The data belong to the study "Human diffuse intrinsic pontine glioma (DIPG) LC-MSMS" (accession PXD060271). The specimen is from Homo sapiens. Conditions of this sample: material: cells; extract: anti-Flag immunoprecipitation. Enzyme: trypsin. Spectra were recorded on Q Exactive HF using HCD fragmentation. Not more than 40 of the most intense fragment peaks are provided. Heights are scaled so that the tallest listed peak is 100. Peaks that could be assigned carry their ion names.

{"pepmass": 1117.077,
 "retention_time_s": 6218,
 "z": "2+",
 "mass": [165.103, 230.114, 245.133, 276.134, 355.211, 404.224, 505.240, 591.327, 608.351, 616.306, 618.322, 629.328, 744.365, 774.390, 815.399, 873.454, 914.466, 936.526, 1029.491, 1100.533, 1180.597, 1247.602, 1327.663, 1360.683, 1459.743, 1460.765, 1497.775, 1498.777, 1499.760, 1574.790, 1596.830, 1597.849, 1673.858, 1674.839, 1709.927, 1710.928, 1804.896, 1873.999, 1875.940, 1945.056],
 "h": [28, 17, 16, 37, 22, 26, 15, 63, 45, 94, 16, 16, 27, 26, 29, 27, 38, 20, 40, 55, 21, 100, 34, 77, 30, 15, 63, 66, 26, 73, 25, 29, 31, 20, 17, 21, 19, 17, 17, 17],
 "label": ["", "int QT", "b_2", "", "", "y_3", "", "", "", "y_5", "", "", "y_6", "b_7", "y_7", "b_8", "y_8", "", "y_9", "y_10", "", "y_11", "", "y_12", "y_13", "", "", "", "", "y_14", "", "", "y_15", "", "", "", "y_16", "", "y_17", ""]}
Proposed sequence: MLIAMVDVIFADVAQPDQTR
Probability correct: 99%
Alternatives: none in contention
Mods: none
Elemental formula: C98H161N25O30S2
Monoisotopic mass: 2232.1283 Da
Share of listed intensity explained: 54%
Source protein: rRNA 2'-O-methyltransferase fibrillarin (FBL, P22087)
Observed mass: 2232.139 Da
Stretches of unproven order: M1-L2, P16-D17, Q18-R20